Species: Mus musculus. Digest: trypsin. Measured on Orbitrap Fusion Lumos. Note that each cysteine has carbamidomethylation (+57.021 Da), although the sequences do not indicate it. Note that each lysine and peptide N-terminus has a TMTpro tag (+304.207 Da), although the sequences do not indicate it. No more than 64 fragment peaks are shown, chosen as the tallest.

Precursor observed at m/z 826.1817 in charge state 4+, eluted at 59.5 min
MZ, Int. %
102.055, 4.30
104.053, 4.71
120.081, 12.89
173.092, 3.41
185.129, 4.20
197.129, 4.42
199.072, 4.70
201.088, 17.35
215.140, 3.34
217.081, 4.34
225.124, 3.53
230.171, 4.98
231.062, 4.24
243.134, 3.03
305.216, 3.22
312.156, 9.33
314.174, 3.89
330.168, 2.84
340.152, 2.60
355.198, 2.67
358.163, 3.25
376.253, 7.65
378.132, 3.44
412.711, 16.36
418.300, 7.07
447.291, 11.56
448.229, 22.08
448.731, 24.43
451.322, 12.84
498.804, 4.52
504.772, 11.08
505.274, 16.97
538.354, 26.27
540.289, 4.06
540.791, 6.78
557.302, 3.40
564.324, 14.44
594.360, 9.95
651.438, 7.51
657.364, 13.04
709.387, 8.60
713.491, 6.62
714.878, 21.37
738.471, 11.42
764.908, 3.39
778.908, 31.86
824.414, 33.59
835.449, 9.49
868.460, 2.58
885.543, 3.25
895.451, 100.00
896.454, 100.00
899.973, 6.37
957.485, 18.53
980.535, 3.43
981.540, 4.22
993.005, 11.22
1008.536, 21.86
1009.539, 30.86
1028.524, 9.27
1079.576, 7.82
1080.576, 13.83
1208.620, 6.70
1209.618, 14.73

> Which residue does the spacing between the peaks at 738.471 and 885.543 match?
gap=147.072; residue=phenylalanine (F); residue mass=147.068

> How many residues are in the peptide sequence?
21 residues.

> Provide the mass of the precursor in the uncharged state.
Neutral mass = 4 × (m/z − 1.00728) = 3300.698 Da.

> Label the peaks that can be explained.
451.32 = y1 +K, 538.35 = y2 +S, 651.44 = y3 +L, 738.47 = y4 +S, 885.54 = y5 +F, 498.80 = b4^2+, 564.32 = b5^2+ +M, 657.36 = b6^2+ +W, 714.88 = b7^2+ +D, 778.91 = b8^2+ +Q, 835.45 = b9^2+ +L, 899.97 = b10^2+ +E, 957.49 = b11^2+ +D, 993.01 = b12^2+ +A, 1028.52 = b13^2+ +A, 340.15 = internal LED-H2O, 358.16 = internal LED, 102.06 = imm. E, 104.05 = imm. M, 120.08 = imm. F, 305.22 = cleaved tag

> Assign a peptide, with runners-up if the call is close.
  DKGSMWDQLEDAAMETFSLSK - 0.99

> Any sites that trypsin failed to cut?
1 left uncut: after K2.

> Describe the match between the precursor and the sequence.
m/z (calc) = 826.1780; error = +4.5 ppm.